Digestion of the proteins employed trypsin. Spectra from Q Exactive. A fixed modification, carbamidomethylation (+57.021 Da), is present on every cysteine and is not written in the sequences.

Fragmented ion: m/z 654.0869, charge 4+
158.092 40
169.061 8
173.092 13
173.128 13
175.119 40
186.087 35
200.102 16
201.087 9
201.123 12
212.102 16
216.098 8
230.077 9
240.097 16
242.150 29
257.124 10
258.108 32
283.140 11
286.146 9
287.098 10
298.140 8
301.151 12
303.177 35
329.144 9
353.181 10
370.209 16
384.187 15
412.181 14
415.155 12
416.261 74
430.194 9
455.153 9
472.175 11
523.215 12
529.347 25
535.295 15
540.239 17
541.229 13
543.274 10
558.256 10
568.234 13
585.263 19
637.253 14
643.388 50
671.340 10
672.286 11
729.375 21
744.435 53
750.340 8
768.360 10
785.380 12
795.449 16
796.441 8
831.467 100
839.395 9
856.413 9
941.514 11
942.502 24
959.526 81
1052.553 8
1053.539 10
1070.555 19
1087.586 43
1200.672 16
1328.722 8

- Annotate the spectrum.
  175.119: y1 +R; 303.177: y2 +Q; 416.261: y3 +L; 529.347: y4 +I; 643.388: y5 +N; 744.435: y6 +T; 831.467: y7 +S; 959.526: y8 +Q; 1087.586: y9 +Q; 1200.672: y10 +L; 1328.722: y12 +GA; 186.087: b2 +NA; 415.155: b4 +ND; 472.175: b5 +G; 585.263: b6 +I; 672.286: b7 +S; 785.380: b8 +L; 856.413: b9 +A; 941.514: y8-H2O; 942.502: y8-NH3; 1070.555: y9-NH3; 535.295: y9-H2O²⁺; 169.061: b2-NH3; 455.153: b5-NH3; 568.234: b6-NH3; 839.395: b9-NH3; 158.092: a2; 173.092: internal-TA; 173.128: internal-IS-CO; 200.102: internal-AQ; 201.087: internal-AE; 201.123: internal-IS; 216.098: internal-QS; 230.077: internal-ND; 240.097: internal-AEG-H2O; 242.150: internal-LQ; 257.124: internal-QQ; 258.108: internal-AEG; 283.140: internal-AQT-H2O; 287.098: internal-NDG; 301.151: internal-AQT; 329.144: internal-AEGA; 370.209: internal-LQQ; 430.194: internal-QTAE

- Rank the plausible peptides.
  #1 NANDGISLAQTAEGALQQSTNILQR - confident, 99%

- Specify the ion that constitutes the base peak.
  That peak, m/z 831.467, is y7: the last 7 residues (STNILQR), charge 1+.